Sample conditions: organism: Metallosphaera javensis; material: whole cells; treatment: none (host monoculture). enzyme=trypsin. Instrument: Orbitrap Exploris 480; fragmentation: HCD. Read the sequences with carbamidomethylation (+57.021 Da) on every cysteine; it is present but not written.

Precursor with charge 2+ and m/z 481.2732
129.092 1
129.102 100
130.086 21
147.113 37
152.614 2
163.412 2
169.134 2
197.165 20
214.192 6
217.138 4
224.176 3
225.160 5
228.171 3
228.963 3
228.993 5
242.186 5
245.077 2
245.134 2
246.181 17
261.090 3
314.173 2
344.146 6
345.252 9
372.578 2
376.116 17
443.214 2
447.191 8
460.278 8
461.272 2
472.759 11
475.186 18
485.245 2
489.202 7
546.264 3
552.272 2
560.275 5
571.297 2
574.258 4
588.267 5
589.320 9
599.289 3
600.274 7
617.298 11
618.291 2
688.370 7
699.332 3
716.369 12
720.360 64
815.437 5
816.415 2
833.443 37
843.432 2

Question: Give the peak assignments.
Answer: y1 +K 147.11; y2 +V 246.18; y3 +V 345.25; y4 +D 460.28; y5 +E 589.32; y6 +M 720.36; y7 +I 833.44; b2 +KI 242.19; b5 +MED 617.30; b6 +V 716.37; b7 +V 815.44; y1-H2O 129.10; y1-NH3 130.09; y2-H2O 228.17; y7-NH3 816.42; b2-H2O 224.18; b2-NH3 225.16; b4-NH3 485.25; b5-H2O 599.29; b5-NH3 600.27; b6-NH3 699.33; a2 214.19; a6 688.37; parent-NH3 2+ 472.76; int(IM-CO) 217.14; int(ED) 245.08; int(IM) 245.13; int(ME) 261.09; int(DVV) 314.17; int(EDV) 344.15; int(MED) 376.12; int(EDVV) 443.21; int(MEDV) 475.19; int(IMED) 489.20

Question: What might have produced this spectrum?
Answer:
* KIMEDVVK (high)

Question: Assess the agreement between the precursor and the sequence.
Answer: With a calculated m/z of 481.2730, the error comes to +0.5 ppm.

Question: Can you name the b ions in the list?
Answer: b2, b5, b6 and b7.

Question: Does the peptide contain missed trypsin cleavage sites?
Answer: It contains 1, located after K1.